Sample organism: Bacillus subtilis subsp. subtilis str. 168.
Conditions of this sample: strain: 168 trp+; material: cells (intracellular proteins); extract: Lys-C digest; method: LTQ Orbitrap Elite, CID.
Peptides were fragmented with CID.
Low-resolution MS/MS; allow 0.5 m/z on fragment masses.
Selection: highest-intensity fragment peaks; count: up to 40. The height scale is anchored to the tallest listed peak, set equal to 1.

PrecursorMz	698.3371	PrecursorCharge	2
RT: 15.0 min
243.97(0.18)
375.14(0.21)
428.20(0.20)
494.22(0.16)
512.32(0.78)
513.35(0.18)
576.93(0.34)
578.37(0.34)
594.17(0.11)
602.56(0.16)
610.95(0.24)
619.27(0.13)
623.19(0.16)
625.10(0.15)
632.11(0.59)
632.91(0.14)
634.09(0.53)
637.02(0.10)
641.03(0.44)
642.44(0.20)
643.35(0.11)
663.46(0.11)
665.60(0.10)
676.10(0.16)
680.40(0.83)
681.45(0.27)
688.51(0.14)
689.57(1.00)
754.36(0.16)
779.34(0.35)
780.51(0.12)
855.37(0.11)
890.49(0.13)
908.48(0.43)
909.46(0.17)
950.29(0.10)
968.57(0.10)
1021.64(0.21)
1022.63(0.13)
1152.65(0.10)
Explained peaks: 428.20 -> y3, 642.44 -> y5, 779.34 -> y6, 908.48 -> y7, 1021.64 -> y8, 1152.65 -> y9, 576.93 -> y9++, 641.03 -> y10++, 243.97 -> b2, 375.14 -> b3, 754.36 -> b6, 855.37 -> b7, 968.57 -> b8, 890.49 -> y7-H2O, 689.57 -> precursor-H2O++, 780.51 -> y6 M+1, 909.46 -> y7 M+1, 1022.63 -> y8 M+1
Sequence: DQMIEHTISH[Carbamidomethyl]K, favoured